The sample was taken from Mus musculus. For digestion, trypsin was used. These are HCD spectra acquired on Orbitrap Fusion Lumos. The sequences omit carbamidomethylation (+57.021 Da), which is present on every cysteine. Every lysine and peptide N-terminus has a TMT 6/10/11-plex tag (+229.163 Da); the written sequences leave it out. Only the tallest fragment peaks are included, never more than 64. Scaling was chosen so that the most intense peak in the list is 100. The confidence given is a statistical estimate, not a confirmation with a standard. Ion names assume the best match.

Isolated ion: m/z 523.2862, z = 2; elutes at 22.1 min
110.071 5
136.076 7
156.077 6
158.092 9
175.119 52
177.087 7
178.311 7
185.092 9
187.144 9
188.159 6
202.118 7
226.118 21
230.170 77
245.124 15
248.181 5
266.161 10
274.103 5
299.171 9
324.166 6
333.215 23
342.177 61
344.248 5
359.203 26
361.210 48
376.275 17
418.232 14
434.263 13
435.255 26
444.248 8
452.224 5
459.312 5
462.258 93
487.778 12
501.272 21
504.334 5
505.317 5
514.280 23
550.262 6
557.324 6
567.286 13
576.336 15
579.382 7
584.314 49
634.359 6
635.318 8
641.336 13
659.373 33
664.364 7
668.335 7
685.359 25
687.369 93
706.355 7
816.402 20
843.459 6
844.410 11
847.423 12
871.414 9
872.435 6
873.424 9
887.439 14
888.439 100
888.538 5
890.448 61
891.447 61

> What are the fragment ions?
687.369: b4 | 462.258: b2 | 230.170: tag ion | 342.177: y3-NH3 | 175.119: y1 | 584.314: y5 | 361.210: b1 | 659.373: a4 | 359.203: y3 | 685.359: y6 | 514.280: parent-H2O^2 | 333.215: a1 | 226.118: int PQ | 245.124: y2-NH3 | 567.286: y5-NH3 | 434.263: a2 | 158.092: y1-NH3 | 185.092: int PS | 444.248: b2-H2O | 668.335: y6-NH3

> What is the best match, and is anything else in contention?
MTPQPSR (prob. 85%); or something unlisted (prob. 15%)

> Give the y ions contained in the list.
y1, y3, y5 and y6.